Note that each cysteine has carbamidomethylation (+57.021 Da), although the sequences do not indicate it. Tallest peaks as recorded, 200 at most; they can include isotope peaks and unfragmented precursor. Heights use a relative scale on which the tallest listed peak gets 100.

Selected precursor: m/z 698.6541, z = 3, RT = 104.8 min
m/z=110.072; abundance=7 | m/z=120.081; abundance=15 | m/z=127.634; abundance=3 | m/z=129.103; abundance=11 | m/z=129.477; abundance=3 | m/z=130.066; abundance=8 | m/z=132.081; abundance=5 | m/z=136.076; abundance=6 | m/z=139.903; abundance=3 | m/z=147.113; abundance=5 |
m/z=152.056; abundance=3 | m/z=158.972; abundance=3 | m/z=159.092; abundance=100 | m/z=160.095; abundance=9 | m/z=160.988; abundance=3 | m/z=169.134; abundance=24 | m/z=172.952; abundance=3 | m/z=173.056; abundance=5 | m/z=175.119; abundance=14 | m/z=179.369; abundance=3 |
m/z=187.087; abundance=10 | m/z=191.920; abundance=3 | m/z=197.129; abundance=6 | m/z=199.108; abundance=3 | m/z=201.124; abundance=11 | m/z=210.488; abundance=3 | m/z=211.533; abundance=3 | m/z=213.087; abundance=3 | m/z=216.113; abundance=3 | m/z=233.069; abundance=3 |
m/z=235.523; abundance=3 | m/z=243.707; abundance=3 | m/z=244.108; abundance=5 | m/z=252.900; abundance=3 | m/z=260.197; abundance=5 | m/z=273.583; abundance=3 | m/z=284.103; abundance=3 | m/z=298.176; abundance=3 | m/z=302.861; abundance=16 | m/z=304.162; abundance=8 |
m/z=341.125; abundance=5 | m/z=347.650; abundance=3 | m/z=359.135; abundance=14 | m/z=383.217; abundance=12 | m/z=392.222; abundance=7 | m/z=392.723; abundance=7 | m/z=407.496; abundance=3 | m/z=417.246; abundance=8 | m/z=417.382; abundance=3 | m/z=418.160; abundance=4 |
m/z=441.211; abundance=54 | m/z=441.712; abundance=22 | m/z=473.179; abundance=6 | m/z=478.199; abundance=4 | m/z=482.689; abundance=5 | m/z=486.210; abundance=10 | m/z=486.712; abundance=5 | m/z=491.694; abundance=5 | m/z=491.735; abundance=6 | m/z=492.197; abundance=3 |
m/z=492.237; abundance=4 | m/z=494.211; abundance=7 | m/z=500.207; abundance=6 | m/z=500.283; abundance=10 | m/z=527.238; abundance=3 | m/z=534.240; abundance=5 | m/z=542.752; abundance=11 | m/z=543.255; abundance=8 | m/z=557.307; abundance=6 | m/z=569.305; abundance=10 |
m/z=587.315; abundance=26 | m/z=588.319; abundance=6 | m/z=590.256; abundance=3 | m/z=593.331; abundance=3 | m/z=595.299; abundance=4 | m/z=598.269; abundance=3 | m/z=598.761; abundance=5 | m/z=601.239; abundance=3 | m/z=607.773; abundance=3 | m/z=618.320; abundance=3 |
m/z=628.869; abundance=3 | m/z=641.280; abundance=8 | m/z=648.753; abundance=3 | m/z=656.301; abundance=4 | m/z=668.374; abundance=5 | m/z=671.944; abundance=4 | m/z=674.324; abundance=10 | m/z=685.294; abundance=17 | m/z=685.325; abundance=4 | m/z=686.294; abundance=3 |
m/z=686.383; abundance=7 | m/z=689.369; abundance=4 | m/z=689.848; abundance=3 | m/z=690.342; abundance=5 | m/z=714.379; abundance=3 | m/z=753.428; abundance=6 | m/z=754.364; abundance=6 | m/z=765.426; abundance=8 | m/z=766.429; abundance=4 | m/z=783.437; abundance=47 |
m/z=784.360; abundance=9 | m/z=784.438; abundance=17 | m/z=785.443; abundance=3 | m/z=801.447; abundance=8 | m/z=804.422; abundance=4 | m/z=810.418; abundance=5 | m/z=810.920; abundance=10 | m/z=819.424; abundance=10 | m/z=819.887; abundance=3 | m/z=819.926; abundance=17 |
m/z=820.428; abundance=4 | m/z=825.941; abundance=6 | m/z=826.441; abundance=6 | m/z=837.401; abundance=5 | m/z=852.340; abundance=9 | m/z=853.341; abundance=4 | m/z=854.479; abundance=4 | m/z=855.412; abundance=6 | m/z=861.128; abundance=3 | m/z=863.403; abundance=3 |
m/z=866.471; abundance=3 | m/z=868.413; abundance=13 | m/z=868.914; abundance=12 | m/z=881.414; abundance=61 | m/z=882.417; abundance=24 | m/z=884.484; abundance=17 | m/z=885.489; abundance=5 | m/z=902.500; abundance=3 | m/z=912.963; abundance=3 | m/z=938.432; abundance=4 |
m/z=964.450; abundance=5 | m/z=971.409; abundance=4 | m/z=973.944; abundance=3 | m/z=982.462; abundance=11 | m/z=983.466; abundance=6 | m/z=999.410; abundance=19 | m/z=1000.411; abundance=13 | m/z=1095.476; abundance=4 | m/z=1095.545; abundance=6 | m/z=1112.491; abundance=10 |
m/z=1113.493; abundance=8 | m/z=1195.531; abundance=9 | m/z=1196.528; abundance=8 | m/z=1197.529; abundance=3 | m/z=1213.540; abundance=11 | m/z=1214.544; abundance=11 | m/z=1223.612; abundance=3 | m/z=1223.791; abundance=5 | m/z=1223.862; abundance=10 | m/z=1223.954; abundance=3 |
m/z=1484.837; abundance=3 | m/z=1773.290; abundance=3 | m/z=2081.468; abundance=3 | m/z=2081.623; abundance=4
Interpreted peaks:
110.072 → immonium H
120.081 → immonium F
159.092 → immonium W
160.095 → immonium W isotope
169.134 → internal-PV-CO
173.056 → b2
175.119 → y1
197.129 → internal-PV
199.108 → internal-TP
216.113 → internal-GW-CO
244.108 → internal-GW
298.176 → internal-TPV
304.162 → y2
341.125 → b3-H2O
359.135 → b3
392.222 → y7-H3PO4^2+
392.723 → y7-H3PO4^2+ isotope
417.246 → y3
418.160 → b7-NH3^2+
441.211 → y7^2+
441.712 → y7^2+ isotope
473.179 → b4
486.210 → internal-GWNQ
491.694 → b8-NH3^2+
491.735 → y8^2+
492.197 → b8-NH3^2+ isotope
492.237 → y8^2+ isotope
494.211 → internal-NQNH
500.207 → b8^2+
500.283 → y4-H3PO4
527.238 → internal-QNHF
587.315 → y5-H3PO4
588.319 → y5-H3PO4 isotope
598.761 → b10-NH3^2+
601.239 → b5
685.294 → y5
686.294 → y5 isotope
686.383 → y6-H3PO4
690.342 → y11^2+
783.437 → y7-H3PO4
784.360 → y6
784.438 → y7-H3PO4 isotope
785.443 → y7-H3PO4 2nd isotope
819.424 → y14-H3PO4^2+
819.926 → y14-H3PO4^2+ isotope
820.428 → y14-H3PO4^2+ 2nd isotope
852.340 → b7
853.341 → b7 isotope
863.403 → y7-H2O
868.413 → y14^2+
868.914 → y14^2+ isotope
881.414 → y7
882.417 → y7 isotope
884.484 → y8-H3PO4
885.489 → y8-H3PO4 isotope
964.450 → y8-H2O
971.409 → a8
982.462 → y8
983.466 → y8 isotope
999.410 → b8
1000.411 → b8 isotope
1095.476 → b9-NH3
1095.545 → y9
1112.491 → b9
1113.493 → b9 isotope
1195.531 → b10-H2O
1196.528 → b10-H2O isotope
1197.529 → b10-H2O 2nd isotope
1213.540 → b10
1214.544 → b10 isotope
Possible sequences: {"DGWNQNHFITPVST[Phospho]LER": 0.85, "DGWNQNHFITPVS[Phospho]TLER": 0.15}
Modifications: phosphorylation on T14; Chemical formula: C89H133N26O31P; Monoisotopic mass: 2092.9368 Da; Matched intensity: 67%; Backbone bonds with an ion: 14 of 16; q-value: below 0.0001; Precursor neutral mass: 2092.940 Da; Order taken from the database: D1-G2, S13-T14

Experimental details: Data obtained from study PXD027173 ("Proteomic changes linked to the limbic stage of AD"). Species sampled: Homo sapiens. The sample: material: brain tissue, entorhinal cortex; clinical group: Alzheimer's disease (Braak stage III-IV); extract: Fe(III)-IMAC phosphopeptide enrichment. Cleavage enzyme: trypsin. Recorded with HCD fragmentation (instrument: Q Exactive HF).